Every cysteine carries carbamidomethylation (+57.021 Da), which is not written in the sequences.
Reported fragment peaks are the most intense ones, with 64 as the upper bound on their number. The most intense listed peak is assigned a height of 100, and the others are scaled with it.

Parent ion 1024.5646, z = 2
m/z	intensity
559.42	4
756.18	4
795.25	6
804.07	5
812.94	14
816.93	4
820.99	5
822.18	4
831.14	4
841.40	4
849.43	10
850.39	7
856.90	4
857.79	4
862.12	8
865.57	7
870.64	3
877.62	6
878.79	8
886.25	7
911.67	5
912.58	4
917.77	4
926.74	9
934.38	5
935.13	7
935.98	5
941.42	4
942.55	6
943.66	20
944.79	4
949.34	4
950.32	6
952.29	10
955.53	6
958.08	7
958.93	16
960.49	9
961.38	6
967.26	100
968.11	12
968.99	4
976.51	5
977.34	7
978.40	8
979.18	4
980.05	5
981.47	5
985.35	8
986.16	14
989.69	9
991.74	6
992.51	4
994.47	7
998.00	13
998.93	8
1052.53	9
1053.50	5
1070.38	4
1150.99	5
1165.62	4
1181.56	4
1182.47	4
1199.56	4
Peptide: DRRSGKKIEESPKFVKSG - good, 90%
Modifications: none
Elemental formula: C88H150N28O28
Monoisotopic mass: 2047.1174 Da
Precursor error: -1.4 ppm
Residues whose order the peaks leave open: R2-I8, S11-K16, S17-G18
Assigned peaks: 849.43 = y8 | 941.42 = b8 | 943.66 = b16²⁺ | 960.49 = y9-H2O | 961.38 = y9-H2O iso1 | 967.26 = y17²⁺ | 1052.53 = b9-H2O | 1181.56 = b10-H2O | 1182.47 = b10-H2O iso1 | 1199.56 = b10

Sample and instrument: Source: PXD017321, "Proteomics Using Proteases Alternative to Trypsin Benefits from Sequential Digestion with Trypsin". Sample from Schizosaccharomyces pombe OY26. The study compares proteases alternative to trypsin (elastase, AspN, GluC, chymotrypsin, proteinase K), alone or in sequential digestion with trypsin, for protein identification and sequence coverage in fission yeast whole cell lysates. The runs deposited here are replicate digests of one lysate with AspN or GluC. Recorded for this sample: strain: oy26; material: whole cell lysate; extract: in-gel digest with AspN. The peptides come from proteins digested with Asp-N. Instrument: LTQ Orbitrap Elite (fragmentation by CID). Fragment tolerance: 0.5 m/z.